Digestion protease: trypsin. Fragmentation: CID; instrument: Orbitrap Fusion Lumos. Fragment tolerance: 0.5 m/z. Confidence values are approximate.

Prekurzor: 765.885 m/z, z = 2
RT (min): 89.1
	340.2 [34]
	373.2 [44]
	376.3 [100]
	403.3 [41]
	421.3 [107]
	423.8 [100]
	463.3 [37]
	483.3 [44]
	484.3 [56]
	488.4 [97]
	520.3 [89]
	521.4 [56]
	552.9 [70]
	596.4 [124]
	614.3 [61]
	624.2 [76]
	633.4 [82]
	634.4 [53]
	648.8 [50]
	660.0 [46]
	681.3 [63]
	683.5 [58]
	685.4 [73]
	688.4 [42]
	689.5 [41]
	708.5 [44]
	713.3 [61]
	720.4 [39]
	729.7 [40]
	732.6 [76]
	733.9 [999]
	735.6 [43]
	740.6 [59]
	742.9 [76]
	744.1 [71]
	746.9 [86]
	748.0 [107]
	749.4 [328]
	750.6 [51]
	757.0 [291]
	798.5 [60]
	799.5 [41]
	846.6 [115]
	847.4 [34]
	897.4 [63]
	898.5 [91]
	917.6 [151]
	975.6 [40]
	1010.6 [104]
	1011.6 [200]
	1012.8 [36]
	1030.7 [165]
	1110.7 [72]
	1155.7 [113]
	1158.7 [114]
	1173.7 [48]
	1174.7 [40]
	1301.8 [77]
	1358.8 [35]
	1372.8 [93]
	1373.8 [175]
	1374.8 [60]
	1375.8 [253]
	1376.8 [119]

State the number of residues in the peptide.
11 amino acid residues.

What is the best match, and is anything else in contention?
[TMT6plex]-C[Carbamidomethyl]LETLAIQC[Carbamidomethyl]GH, almost certain

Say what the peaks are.
757.0: precursor-H2O++; 1375.8: b10; 1011.6: y9-NH3; 1030.7: b7; 917.6: b6; 596.4: y5-H2O; 1376.8: b10 isotope; 846.6: b5; 1158.7: b8; 1010.6: y9-H2O; 1301.8: b9-NH3; 685.4: y6; 798.5: y7; 484.3: y4-NH3; 483.3: y4-H2O; 373.2: y3; 1358.8: b10-NH3; 847.4: b5 isotope